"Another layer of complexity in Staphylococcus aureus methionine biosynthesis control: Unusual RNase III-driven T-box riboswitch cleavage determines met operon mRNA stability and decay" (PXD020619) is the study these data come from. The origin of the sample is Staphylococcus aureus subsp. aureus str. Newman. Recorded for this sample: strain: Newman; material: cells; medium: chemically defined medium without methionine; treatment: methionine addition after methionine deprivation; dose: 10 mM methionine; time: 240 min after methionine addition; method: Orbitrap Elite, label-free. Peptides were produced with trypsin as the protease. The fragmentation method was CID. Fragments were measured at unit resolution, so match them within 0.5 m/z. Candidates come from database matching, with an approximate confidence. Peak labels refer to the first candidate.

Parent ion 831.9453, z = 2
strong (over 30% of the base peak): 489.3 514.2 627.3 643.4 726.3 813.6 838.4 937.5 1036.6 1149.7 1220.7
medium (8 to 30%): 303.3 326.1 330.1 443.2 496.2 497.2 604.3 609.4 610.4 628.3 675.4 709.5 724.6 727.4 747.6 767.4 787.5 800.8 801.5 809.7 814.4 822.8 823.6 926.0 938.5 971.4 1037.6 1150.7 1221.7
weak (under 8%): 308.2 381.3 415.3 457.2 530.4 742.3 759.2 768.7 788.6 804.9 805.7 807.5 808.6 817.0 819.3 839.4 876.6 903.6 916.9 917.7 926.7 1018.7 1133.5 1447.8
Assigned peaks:
y2 303.3
y4 489.3
y5 604.3
y6 675.4
y7 838.4
y8 937.5
y9 1036.6
y10 1149.7
y11 1220.7
y13 1447.8
y13++ 724.6
b3 330.1
b4 443.2
b5 514.2
b6 627.3
b7 726.3
b5-H2O 496.2
b5-NH3 497.2
b6-H2O 609.4
b6-NH3 610.4
b7-NH3 709.5
b8-H2O 807.5
b9-NH3 971.4
p-H2O++ 822.8
b6 isotope 628.3
b7 isotope 727.4
y7 isotope 839.4
y8 isotope 938.5
y9 isotope 1037.6
y10 isotope 1150.7
y11 isotope 1221.7
Proposed sequence: [Carbamidomethyl]-SANIALVVYADGEKR [55%] / something else [45%]